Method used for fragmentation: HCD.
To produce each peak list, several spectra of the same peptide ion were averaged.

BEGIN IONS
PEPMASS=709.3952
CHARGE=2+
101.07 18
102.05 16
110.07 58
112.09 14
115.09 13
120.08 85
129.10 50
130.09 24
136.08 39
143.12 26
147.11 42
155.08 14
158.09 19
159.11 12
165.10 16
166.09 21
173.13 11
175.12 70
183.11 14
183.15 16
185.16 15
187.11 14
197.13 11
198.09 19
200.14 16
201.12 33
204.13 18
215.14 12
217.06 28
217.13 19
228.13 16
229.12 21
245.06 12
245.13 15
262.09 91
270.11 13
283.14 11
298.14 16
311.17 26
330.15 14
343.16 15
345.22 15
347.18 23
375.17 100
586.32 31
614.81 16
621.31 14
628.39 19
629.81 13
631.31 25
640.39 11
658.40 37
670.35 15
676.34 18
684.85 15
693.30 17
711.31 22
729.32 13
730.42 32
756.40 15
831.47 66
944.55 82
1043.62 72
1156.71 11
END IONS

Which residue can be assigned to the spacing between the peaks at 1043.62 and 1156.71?
The spacing of 113.09 matches leucine or isoleucine (L/I), whose residue mass is 113.08.

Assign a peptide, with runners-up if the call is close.
M(ox)NIVITGGTGLIGR (confidence 99%)

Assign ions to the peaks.
112.09 is imm(R-NH3) | 158.09 is y1-NH3 | 175.12 is y1 | 198.09 is b2-CH4SO | 245.06 is b2-NH3 | 262.09 is b2 | 311.17 is b3-CH4SO | 345.22 is y3 | 347.18 is a3 | 375.17 is b3 | 730.42 is y8 | 831.47 is y9 | 944.55 is y10 | 1043.62 is y11 | 1156.71 is y12

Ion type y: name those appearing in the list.
y1, y3, y8, y9, y10, y11 and y12.

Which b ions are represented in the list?
b2 and b3.